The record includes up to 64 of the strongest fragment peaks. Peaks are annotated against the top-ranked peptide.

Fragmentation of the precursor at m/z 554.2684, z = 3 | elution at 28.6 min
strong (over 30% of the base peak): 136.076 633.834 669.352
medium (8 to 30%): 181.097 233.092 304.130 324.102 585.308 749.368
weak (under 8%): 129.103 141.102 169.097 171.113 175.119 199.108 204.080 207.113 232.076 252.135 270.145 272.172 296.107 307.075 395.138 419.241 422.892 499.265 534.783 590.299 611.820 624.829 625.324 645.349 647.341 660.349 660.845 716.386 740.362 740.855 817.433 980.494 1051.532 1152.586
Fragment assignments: 175.12 y_1 | 272.17 y_2 | 419.24 y_3 | 499.27 y_8 2+ | 534.78 y_9 2+ | 585.31 y_10 2+ | 633.83 y_11 2+ | 422.89 y_11 3+ | 669.35 y_12 2+ | 749.37 y_13 2+ | 324.10 b_2 | 395.14 b_3 | 645.35 y_5-NH3 | 716.39 y_6-NH3 | 817.43 y_7-NH3 | 980.49 y_8-NH3 | 1051.53 y_9-NH3 | 1152.59 y_10-NH3 | 624.83 y_11-H2O 2+ | 625.32 y_11-NH3 2+ | 660.35 y_12-H2O 2+ | 660.85 y_12-NH3 2+ | 740.36 y_13-H2O 2+ | 740.86 y_13-NH3 2+ | 296.11 a_2 | 141.10 internal-AP-CO | 169.10 internal-AP | 171.11 internal-PT-CO | 181.10 internal-PT-H2O | 199.11 internal-PT | 204.08 internal-C(+57.02)A-CO | 232.08 internal-C(+57.02)A | 252.14 internal-APT-H2O | 270.15 internal-APT | 136.08 Imm-Y
Candidate sequences:
1. YC(+57.02)APTAYTASRFPR (0.99)
Modified residues: carbamidomethylation on C2 | Chemical formula: C74H109N21O21S | Mass error: +0.4 ppm | Share of listed intensity explained: 90% | Observed mass: 1659.783 Da | Order not fixed by the main ion series: Y7-R11

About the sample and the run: Sample conditions: run type: standard. These are HCD spectra. The peptides are synthetic standards.